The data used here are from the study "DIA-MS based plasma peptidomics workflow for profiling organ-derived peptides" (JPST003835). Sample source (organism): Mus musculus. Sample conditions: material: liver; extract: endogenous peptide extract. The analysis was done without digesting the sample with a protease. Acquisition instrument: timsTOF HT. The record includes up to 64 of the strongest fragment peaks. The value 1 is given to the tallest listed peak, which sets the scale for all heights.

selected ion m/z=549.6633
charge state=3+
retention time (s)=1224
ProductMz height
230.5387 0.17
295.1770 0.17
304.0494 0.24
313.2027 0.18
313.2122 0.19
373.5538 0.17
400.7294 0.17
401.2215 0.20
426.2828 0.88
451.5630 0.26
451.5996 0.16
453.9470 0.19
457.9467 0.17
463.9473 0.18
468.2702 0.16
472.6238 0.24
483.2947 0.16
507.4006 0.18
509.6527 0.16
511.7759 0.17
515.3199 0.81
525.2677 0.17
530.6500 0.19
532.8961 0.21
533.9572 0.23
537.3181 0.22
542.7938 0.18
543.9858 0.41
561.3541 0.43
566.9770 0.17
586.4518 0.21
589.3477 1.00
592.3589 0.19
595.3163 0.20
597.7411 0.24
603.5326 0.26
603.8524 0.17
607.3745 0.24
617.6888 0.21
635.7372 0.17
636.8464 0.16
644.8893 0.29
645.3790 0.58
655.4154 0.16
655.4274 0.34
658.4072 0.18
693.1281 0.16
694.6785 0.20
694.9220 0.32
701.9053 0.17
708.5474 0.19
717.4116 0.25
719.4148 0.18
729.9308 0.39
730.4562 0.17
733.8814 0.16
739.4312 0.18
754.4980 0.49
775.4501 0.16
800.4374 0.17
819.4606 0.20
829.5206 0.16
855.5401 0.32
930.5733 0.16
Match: RGVLYQTVSRKVALG
Estimated confidence: 99%
Mods: none; Precursor mass error: +3.2 ppm; Explained intensity: 30%; Source protein: Collagen alpha-1(VI) chain (Col6a1, Q04857); Protein positions: 1011-1025; Organism: Mus musculus; Measured neutral mass: 1645.968 Da; Order not shown by the fragments: R1-V3, S9-A13, L14-G15
Ions assigned: 589.35 b5, 426.28 b4, 561.35 a5, 543.99 p-NH3³⁺, 729.93 b13²⁺, 717.41 b6, 401.22 b7-NH3²⁺, 313.20 b3, 295.18 b5²⁺, 730.46 y7, 400.73 b7-H2O²⁺, 800.44 b7-H2O, 930.57 y9, 829.52 y8